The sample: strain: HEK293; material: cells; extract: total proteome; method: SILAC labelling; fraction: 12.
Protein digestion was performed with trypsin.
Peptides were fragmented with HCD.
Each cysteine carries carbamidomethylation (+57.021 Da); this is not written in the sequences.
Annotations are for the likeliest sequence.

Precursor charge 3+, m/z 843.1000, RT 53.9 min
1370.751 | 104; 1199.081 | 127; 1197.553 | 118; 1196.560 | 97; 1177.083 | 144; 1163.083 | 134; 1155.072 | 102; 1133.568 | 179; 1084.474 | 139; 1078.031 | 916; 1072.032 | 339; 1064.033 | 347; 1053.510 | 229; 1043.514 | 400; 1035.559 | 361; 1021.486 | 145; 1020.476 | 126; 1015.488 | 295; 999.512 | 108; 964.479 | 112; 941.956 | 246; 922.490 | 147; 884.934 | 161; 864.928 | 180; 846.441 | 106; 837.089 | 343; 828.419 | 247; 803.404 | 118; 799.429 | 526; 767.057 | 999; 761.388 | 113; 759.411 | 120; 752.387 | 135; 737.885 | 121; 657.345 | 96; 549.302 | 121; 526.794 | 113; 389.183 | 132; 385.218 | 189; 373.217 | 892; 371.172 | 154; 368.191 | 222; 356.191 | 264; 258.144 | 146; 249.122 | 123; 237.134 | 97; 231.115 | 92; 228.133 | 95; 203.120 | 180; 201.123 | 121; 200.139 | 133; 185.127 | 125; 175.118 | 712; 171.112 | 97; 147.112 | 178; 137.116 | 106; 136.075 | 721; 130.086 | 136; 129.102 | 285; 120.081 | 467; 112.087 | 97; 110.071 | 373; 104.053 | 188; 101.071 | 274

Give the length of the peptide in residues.
Peptide length = 21 residues.

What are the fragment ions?
175.118 -> y1, 373.217 -> y3, 799.429 -> y7, 526.794 -> y9++, 737.885 -> y13++, 803.404 -> y14++, 884.934 -> y15++, 941.956 -> y16++, 1015.488 -> y17++, 1072.032 -> y18++, 767.057 -> y19+++, 385.218 -> b3, 759.411 -> b6, 1053.510 -> b8, 864.928 -> b14++, 1078.031 -> b18++, 1177.083 -> b20++, 356.191 -> y3-NH3, 1035.559 -> y9-NH3, 1199.081 -> y20-NH3++, 368.191 -> b3-NH3, 201.123 -> a2, 837.089 -> parent-H2O+++, 104.053 -> imm. M, 112.087 -> imm. R-NH3, 120.081 -> imm. F, 136.075 -> imm. Y

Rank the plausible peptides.
IDRLFNYMYSTAPRPSLEPTR (good, 90%)